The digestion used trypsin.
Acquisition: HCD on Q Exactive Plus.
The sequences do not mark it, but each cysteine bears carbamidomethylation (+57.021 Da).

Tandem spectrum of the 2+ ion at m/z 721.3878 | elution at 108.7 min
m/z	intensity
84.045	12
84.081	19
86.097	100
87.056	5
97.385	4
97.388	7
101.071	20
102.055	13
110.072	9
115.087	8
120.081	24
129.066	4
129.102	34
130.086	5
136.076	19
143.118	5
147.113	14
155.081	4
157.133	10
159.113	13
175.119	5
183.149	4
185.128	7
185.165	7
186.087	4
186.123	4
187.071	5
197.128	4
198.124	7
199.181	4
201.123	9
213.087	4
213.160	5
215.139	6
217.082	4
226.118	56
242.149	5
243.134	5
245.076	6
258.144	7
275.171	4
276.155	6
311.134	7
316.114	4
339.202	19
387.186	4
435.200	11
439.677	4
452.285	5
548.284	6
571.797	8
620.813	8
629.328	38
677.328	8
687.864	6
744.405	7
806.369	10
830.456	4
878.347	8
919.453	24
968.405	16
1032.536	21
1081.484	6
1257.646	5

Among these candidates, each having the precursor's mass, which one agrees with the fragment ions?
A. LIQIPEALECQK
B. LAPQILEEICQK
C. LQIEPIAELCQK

B - LAPQILEEICQK.

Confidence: 0.99
Assignments:
86.097 → imm L/I
629.328 → y10^2
129.102 → y1-H2O
919.453 → y7
1032.536 → y8
101.071 → imm Q
84.081 → imm K-NH3
339.202 → int(PQI)
147.113 → y1
102.055 → imm E
84.045 → imm E-H2O
435.200 → y3
806.369 → y6
157.133 → a2
677.328 → y5
620.813 → y10-NH3^2
571.797 → y9-H2O^2
258.144 → y2-NH3
185.128 → b2
548.284 → y4
1257.646 → y10
130.086 → y1-NH3
452.285 → int(PQIL)
275.171 → y2